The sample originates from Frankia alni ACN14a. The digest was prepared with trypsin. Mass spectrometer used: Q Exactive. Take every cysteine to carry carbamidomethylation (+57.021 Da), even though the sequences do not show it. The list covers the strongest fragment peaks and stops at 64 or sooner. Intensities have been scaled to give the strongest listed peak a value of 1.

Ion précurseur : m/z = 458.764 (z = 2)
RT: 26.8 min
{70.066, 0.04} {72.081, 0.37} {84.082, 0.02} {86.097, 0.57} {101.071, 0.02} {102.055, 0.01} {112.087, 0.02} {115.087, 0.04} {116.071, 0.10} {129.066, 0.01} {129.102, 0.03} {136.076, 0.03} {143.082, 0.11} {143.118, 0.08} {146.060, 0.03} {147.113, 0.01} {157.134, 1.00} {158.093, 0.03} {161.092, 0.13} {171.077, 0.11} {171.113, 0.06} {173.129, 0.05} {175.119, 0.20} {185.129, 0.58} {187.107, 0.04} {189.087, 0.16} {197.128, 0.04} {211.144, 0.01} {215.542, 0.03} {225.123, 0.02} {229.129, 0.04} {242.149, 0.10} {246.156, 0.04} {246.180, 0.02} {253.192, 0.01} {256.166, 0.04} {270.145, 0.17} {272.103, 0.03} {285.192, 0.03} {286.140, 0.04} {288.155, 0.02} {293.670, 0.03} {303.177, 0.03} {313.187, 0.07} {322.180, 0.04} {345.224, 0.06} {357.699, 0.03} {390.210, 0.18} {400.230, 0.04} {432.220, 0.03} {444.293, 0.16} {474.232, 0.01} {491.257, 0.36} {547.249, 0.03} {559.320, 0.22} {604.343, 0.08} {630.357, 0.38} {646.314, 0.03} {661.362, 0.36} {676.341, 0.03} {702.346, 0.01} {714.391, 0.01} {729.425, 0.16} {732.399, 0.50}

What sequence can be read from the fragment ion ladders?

Taking the precursor at m/z 458.764 with its charge of 2+, we get a neutral mass of 915.513 Da.

Series: y; read from: C-terminus; start: water plus a proton (19.018):
y1 175.119: +156.101 = R
y2 246.156: +71.037 = A
y4 390.210: +144.054 = a gap (could be G + S, in either order)
y5 491.257: +101.047 = T
y6 604.343: +113.086 = L/I
y7 661.362: +57.019 = G
y8 732.399: +71.037 = A
Between the last y ion and the whole peptide (MH+): 184.12 = a gap (could be A + L/I, in either order)

b series, N-terminal end first, starting from the mass of a proton (1.007):
b2 185.129: +184.122 = a gap (could be A + L/I, in either order)
b3 256.166: +71.037 = A
b4 313.187: +57.021 = G

So far the sequence reads [184.122 Da]AGLT[144.054 Da]AR, with masses in place of the unread parts. Each L may be isoleucine.

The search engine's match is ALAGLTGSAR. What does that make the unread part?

Gap 184.122 -> AL (184.121)
Gap 144.054 -> GS (144.053)
Calculated mass 915.514 Da; observed 915.513 Da.

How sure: confident, 99%
Peaks accounted for: y1 175.119, y2 246.156, y4 390.210, y5 491.257, y6 604.343, y7 661.362, y8 732.399, b2 185.129, b3 256.166, b4 313.187, y1-17 158.093, y2-17 229.129, y5-17 474.232, y6-18^2 293.670, y7-18^2 322.180, y8-18 714.391, y8-18^2 357.699, a2 157.134, a4 285.192, int AG-28 101.071, int AG 129.066, int GL-28 143.118, int GL 171.113, int LAG 242.149, imm L/I 86.097, imm R-17 112.087